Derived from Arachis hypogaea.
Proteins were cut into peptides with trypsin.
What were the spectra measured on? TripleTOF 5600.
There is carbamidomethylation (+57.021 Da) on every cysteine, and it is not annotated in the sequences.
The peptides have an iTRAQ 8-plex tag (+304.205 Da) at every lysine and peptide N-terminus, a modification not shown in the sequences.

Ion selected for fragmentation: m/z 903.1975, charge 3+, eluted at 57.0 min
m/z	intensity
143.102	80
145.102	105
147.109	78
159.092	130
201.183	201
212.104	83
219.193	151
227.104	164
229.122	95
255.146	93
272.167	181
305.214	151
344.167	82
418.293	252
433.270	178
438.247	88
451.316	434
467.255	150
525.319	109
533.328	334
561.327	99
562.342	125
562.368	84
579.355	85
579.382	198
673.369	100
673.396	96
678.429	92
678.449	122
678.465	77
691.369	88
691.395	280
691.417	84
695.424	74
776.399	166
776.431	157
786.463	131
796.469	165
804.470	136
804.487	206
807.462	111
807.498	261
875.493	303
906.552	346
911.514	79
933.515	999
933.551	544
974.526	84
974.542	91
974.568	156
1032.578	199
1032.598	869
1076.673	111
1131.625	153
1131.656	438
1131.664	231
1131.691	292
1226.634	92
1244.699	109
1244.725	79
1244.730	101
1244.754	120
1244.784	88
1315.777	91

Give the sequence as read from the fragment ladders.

The precursor, m/z 903.1975 with charge state 3+, has neutral mass 2706.571 Da.

The y series goes from the C-terminus, and its starting value is water plus a proton (19.018):
y1 451.316: +432.298 = K(+304.21)
y2 579.382: +128.066 = Q
y3 678.449: +99.067 = V
y4 807.498: +129.049 = E
y5 906.552: +99.054 = V
y7 1076.673: +170.121 = a gap that fits A + V, or G + L/I (order open)
MH+ - last y ion: 1630.90 = a stretch of undetermined residues

For the b series, read from the N-terminus and start from a proton (1.007):
b1 418.293: +417.286 = L/I with the terminal +304.21
b2 533.328: +115.035 = D
b4 691.395: +158.067 = a gap that fits A + S, or G + T (order open)
b5 804.470: +113.075 = L/I
b6 933.515: +129.045 = E
b7 1032.578: +99.063 = V
b8 1131.656: +99.078 = V
b9 1244.730: +113.074 = L/I
b10 1315.777: +71.047 = A

b 1315.777 plus y 1076.673 differs from the neutral mass plus two protons by 316.14 = a gap that fits C(+57.02) + R (order open)

Sequence with mass gaps: LD<gap 158.067>LEVVLA<gap 316.14><gap 170.121>VEVQK. Leu and Ile weigh the same, so both are written L.

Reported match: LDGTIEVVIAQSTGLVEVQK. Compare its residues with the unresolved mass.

158.067 = GT (calculated 158.069)
316.14 = QST (calculated 316.138)
170.121 = GL (calculated 170.106)
Peptide mass: 2706.563 Da (calculated).

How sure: very high
Labelled peaks: 451.316 = y1, 579.382 = y2, 678.449 = y3, 807.498 = y4, 906.552 = y5, 1076.673 = y7, 418.293 = b1, 533.328 = b2, 691.395 = b4, 804.470 = b5, 933.515 = b6, 1032.578 = b7, 1131.656 = b8, 1244.730 = b9, 1315.777 = b10, 786.463 = b5-18, 562.342 = a3, 305.214 = whole tag
Further peaks fit a co-eluting peptide: QQSQVVIGVIDTGVWPELQSLDDTGLGPVPR (4+), giving 561.327 = b2, 695.424 = y7, 796.469 = y8, 875.493 = b5, 1226.634 = y12